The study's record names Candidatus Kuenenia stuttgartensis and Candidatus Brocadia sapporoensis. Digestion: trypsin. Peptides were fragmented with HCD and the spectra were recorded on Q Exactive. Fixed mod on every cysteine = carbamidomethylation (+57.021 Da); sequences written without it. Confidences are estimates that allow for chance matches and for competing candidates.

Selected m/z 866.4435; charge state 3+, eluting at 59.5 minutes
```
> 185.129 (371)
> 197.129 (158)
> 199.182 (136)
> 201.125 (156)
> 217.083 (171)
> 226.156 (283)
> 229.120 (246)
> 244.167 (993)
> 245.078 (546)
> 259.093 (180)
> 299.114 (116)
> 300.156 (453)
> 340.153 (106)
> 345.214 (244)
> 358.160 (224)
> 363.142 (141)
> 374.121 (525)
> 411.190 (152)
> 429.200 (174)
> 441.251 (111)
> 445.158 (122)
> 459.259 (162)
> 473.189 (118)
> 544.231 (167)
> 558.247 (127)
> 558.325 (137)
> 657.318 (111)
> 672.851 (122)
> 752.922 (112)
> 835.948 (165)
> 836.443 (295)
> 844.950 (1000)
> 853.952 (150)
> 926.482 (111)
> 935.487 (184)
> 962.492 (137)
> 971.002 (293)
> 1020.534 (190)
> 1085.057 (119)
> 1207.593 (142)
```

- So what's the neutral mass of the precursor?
  2596.309 Da, where the mass equals 3 times (m/z − 1.00728).

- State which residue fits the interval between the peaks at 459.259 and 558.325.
  Between the peaks lies a gap of 99.066, matching valine (V), for which the residue mass is 99.068.

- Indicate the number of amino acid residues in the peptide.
  Number of residues: 22.

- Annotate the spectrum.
  - 244.17: y2
- 345.21: y3
- 459.26: y4
- 558.33: y5
- 752.92: y13^2
- 853.95: y14^2
- 935.49: y15^2
- 971.00: y16^2
- 1020.53: y17^2
- 1085.06: y18^2
- 185.13: b2
- 300.16: b3
- 429.20: b4
- 558.25: b5
- 657.32: b6
- 226.16: y2-18
- 441.25: y4-18
- 844.95: y14-18^2
- 926.48: y15-18^2
- 962.49: y16-17^2
- 411.19: b4-18
- 201.13: internal-LD-28
- 217.08: internal-SE
- 229.12: internal-LD
- 245.08: internal-DE
- 259.09: internal-EE
- 340.15: internal-LDE-18
- 358.16: internal-LDE
- 374.12: internal-DEE
- 473.19: internal-DEEV

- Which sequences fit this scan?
  1. ALDEEVAYW(ox)NHSERPLIVNTPK	85%